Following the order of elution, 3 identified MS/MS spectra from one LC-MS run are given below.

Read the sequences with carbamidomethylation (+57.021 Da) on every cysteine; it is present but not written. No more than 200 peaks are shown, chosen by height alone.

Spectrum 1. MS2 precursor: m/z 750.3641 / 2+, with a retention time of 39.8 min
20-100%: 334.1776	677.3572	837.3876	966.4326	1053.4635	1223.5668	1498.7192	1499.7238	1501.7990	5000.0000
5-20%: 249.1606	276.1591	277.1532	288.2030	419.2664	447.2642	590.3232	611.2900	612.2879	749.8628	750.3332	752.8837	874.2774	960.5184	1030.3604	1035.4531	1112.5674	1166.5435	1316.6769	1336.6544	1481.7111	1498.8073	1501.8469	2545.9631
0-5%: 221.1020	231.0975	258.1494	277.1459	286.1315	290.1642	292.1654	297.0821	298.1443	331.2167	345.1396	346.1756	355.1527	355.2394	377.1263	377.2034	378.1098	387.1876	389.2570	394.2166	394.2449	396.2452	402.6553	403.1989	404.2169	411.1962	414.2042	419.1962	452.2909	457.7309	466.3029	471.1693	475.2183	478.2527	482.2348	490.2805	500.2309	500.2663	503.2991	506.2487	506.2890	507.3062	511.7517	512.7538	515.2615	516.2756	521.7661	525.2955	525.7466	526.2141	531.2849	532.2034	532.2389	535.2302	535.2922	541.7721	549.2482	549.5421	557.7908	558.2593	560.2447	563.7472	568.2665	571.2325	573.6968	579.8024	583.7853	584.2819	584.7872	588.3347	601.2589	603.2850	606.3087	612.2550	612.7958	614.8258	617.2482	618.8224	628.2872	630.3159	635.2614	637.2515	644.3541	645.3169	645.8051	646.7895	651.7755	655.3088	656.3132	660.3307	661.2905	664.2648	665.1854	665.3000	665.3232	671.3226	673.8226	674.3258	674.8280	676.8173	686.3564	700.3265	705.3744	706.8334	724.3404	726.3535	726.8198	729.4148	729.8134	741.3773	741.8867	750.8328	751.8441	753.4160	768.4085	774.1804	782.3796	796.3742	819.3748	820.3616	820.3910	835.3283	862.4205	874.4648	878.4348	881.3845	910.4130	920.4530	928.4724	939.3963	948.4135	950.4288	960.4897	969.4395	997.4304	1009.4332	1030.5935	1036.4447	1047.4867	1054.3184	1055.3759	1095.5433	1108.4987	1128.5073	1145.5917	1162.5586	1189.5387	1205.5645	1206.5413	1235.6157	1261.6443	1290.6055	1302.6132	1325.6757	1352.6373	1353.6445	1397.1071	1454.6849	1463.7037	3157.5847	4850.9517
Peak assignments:
m/z 288.2030: y2 +LR
m/z 389.2570: y3 +T
m/z 503.2991: y4 +N
m/z 590.3232: y5 +S
m/z 677.3572: y6 +S
m/z 837.3876: y7 +C
m/z 419.1962: y7^2
m/z 966.4326: y8 +E
m/z 1053.4635: y9 +S
m/z 1166.5435: y10 +L
m/z 583.7853: y10^2
m/z 1223.5668: y11 +G
m/z 1336.6544: y12 +I
m/z 277.1532: b2 +YI
m/z 334.1776: b3 +G
m/z 447.2642: b4 +L
m/z 997.4304: b9
m/z 660.3307: y6-NH3
m/z 819.3748: y7-H2O
m/z 820.3616: y7-NH3
m/z 948.4135: y8-H2O
m/z 1035.4531: y9-H2O
m/z 1205.5645: y11-H2O
m/z 1206.5413: y11-NH3
m/z 603.2850: y11-H2O^2
m/z 516.2756: b5-H2O
m/z 645.3169: b6-H2O
m/z 249.1606: a2
m/z 419.2664: a4
m/z 969.4395: a9
m/z 1499.7238: p
m/z 387.1876: internal-GLSE
m/z 584.2819: y10^2 iso1
m/z 584.7872: y10^2 iso2
Assignment: YIGLSECSSNTLR (prob. 99%)
Precursor mass error: +3.4 ppm
Bonds covered: 11 of 12
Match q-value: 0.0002

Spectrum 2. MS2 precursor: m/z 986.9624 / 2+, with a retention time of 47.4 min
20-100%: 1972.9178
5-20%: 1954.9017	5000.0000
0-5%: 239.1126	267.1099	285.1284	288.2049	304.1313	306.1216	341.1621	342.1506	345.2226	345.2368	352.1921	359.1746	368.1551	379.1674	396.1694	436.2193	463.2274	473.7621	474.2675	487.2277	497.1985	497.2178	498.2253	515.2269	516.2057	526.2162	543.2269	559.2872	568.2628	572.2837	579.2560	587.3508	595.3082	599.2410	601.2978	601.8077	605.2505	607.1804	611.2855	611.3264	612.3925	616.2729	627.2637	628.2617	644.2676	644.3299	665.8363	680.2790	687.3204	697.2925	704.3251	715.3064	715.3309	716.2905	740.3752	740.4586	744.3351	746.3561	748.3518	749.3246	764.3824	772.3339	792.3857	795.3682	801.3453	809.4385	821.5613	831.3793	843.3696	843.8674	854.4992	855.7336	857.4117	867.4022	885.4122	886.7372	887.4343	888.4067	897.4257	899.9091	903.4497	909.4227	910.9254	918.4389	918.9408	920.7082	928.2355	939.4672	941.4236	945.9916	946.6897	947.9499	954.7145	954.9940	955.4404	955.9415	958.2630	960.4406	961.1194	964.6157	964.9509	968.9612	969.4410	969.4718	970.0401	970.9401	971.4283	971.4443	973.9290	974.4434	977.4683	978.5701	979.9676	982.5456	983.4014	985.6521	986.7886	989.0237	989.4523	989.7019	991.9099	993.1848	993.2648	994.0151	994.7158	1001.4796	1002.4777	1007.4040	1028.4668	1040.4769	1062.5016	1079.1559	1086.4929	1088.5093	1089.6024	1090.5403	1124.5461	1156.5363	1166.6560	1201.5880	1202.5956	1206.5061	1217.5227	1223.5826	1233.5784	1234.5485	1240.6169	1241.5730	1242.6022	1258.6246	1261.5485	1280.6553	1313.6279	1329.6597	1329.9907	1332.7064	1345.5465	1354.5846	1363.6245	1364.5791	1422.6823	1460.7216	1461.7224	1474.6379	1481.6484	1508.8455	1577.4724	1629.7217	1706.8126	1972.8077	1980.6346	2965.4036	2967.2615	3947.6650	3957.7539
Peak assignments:
m/z 288.2049: y2 +IR
m/z 345.2226: y3 +G
m/z 474.2675: y4 +E
m/z 611.3264: y5 +H
m/z 740.3752: y6 +E
m/z 887.4343: y7 +F
m/z 1001.4796: y8 +N
m/z 1088.5093: y9 +S
m/z 1201.5880: y10 +L
m/z 601.2978: y10^2
m/z 1258.6246: y11 +G
m/z 1329.6597: y12 +A
m/z 1706.8126: y15 +TFE
m/z 918.4389: y16^2 +E
m/z 267.1099: b2 +HE
m/z 368.1551: b3 +T
m/z 515.2269: b4 +F
m/z 644.2676: b5 +E
m/z 715.3064: b6 +A
m/z 772.3339: b7 +G
m/z 885.4122: b8 +L
m/z 1086.4929: b10 +SN
m/z 843.3696: b15^2
m/z 899.9091: b16^2 +I
m/z 1240.6169: y11-H2O
m/z 1241.5730: y11-NH3
m/z 909.4227: y16-H2O^2
m/z 497.2178: b4-H2O
m/z 697.2925: b6-H2O
m/z 867.4022: b8-H2O
m/z 1345.5465: b12-NH3
m/z 1481.6484: b13-H2O
m/z 239.1126: a2
m/z 487.2277: a4
m/z 616.2729: a5
m/z 744.3351: a7
m/z 857.4117: a8
m/z 1972.9178: p
m/z 498.2253: b4-H2O iso1
m/z 918.9408: y16^2 iso1
m/z 1002.4777: y8 iso1
m/z 1202.5956: y10 iso1
Assignment: HETFEAGLSNFEHEGIR (prob. 99%)
Precursor mass error: +1.4 ppm
Bonds covered: 16 of 16
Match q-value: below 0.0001

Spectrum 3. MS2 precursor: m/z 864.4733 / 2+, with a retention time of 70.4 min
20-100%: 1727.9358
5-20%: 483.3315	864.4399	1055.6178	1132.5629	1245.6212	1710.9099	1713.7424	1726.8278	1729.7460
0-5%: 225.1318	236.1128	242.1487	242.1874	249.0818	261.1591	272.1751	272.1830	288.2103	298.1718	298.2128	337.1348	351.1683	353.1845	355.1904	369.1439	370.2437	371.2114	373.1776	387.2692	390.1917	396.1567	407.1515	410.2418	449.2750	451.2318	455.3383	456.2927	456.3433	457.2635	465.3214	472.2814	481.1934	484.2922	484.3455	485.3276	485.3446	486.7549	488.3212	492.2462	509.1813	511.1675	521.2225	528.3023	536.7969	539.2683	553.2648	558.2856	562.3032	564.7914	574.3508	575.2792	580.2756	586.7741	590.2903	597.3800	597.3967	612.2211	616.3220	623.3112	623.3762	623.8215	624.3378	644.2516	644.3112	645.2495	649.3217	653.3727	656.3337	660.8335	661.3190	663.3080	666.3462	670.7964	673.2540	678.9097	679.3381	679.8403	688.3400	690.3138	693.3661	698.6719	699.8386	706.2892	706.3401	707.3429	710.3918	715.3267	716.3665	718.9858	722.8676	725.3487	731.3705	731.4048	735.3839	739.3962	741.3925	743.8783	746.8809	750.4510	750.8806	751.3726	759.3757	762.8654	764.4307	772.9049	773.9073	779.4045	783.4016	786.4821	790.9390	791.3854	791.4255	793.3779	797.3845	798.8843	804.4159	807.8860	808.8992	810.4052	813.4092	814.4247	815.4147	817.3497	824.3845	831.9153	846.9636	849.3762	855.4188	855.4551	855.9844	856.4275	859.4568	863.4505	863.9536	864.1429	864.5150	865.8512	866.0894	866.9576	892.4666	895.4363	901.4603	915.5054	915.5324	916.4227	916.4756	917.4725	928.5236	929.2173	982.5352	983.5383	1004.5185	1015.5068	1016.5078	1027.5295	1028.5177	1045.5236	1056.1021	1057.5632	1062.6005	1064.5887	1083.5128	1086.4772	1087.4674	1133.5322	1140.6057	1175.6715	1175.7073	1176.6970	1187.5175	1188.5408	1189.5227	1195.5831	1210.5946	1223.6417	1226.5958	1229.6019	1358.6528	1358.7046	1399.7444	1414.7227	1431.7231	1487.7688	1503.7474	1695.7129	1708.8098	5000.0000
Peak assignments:
m/z 261.1591: y2 +NK
m/z 390.1917: y3 +E
m/z 553.2648: y4 +Y
m/z 666.3462: y5 +L
m/z 813.4092: y6 +F
m/z 1245.6212: y10
m/z 623.3112: y10^2
m/z 1358.7046: y11 +L
m/z 743.8783: y12^2 +Q
m/z 242.1874: b2 +KL
m/z 370.2437: b3 +Q
m/z 483.3315: b4 +L
m/z 915.5324: b8
m/z 1062.6005: b9 +F
m/z 1175.6715: b10 +L
m/z 791.4255: b13^2 +YEN
m/z 373.1776: y3-NH3
m/z 649.3217: y5-NH3
m/z 735.3839: y12-NH3^2
m/z 465.3214: b4-H2O
m/z 750.4510: b7-H2O
m/z 455.3383: a4
m/z 855.4551: p-H2O^2
m/z 1727.9358: p
m/z 456.3433: a4 iso1
Assignment: KLQLPSTFFLYENK (prob. 90%)
Precursor mass error: +1.5 ppm
Bonds covered: 9 of 13
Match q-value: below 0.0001
Probably co-isolated: IALWLSEGQNETVIR [z=2] - b3 298.2128, y3 387.2692, b4 484.2922, y4 488.3212, b5 597.3800, y6 731.4048, y9 1045.5236, y10 1132.5629, y12 1431.7231

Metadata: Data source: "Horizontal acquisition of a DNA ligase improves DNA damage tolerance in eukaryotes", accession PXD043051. Sample source (organism): Adineta vaga. Sample conditions: material: whole animal soluble protein extract. Cleaved with trypsin. Instrument of acquisition: timsTOF Pro.